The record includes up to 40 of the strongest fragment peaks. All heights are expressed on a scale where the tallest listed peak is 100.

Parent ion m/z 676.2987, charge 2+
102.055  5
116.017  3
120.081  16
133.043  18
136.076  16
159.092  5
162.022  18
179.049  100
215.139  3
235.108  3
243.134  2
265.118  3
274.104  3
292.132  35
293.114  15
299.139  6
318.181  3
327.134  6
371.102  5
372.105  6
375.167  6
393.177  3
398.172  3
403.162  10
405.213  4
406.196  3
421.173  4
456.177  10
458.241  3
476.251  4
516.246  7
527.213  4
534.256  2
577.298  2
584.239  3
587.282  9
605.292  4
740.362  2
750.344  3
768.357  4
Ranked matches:
* ESGFLAYYEIC(cam), 0.99
Chemical formula: C62H86N12O20S
Intensity explained: 86%
Backbone bonds with an ion: 7 of 10
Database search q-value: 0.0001
Protein: Acidic mammalian chitinase-like (LOC116307680, A0A6P8J1N3)
Position in protein: 295-305
Precursor neutral mass: 1350.583 Da
Termini: one end was not made by the enzyme
Residues whose order the peaks leave open: E1-G3, Y8-E9
Fragment assignments:
102.055	a1
120.081	imm. F
133.043	imm. C(cam)
136.076	imm. Y
179.049	y1
215.139	internal EI-CO
235.108	internal AY
243.134	internal EI
265.118	internal YE-CO
274.104	b3
292.132	y2
293.114	internal YE
299.139	internal YY-CO
318.181	internal GFL
327.134	internal YY
393.177	a4
398.172	internal AYY
403.162	b4-H2O
405.213	internal SGFL
406.196	internal YEI
421.173	b4
456.177	internal YYE
516.246	b5-H2O
527.213	internal AYYE
534.256	b5
577.298	a6
584.239	y4
587.282	b6-H2O
605.292	b6
740.362	a7
750.344	b7-H2O
768.357	b7

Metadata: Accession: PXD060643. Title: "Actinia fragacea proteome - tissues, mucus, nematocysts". The sample was taken from Actinia fragacea. Sample details: extract: SDT buffer protein extract, trypsin digest. Enzymatic digestion was performed using trypsin. Fragment spectra were generated by HCD and measured on Q Exactive HF.